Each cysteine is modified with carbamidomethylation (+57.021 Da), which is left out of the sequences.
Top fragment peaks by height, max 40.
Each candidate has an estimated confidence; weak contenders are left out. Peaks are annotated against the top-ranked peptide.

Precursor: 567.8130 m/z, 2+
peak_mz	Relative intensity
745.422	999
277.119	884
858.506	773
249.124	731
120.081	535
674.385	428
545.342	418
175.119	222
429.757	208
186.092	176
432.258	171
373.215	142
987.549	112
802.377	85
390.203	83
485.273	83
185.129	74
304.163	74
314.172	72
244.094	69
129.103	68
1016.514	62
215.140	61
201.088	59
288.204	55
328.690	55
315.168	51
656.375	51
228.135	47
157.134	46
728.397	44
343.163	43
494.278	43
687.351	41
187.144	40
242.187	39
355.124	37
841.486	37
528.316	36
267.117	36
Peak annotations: 175.119 = y1 +R | 304.163 = y2 +E | 432.258 = y3 +K | 545.342 = y4 +L | 674.385 = y5 +E | 745.422 = y6 +A | 373.215 = y6++ | 858.506 = y7 +I | 429.757 = y7++ | 987.549 = y8 +E | 494.278 = y8++ | 277.119 = b2 +FE | 390.203 = b3 +I | 528.316 = y4-NH3 | 656.375 = y5-H2O | 328.690 = y5-H2O++ | 728.397 = y6-NH3 | 841.486 = y7-NH3 | 485.273 = y8-H2O++ | 249.124 = a2 | 157.134 = int IA-CO | 185.129 = int IA | 201.088 = int AE | 242.187 = int LK | 314.172 = int EIA | 120.081 = imm. F
Rank 1: FEIAELKER (prob. 99%)
Calculated mass: 1133.6081 Da
From protein: YEATS domain-containing protein 4 (YEATS4, O95619)
Position in protein: 192-200
Taxon: Homo sapiens
Neutral mass: 1133.611 Da
Order not shown by the fragments: none

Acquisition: organism=Homo sapiens. The fragmentation method was HCD.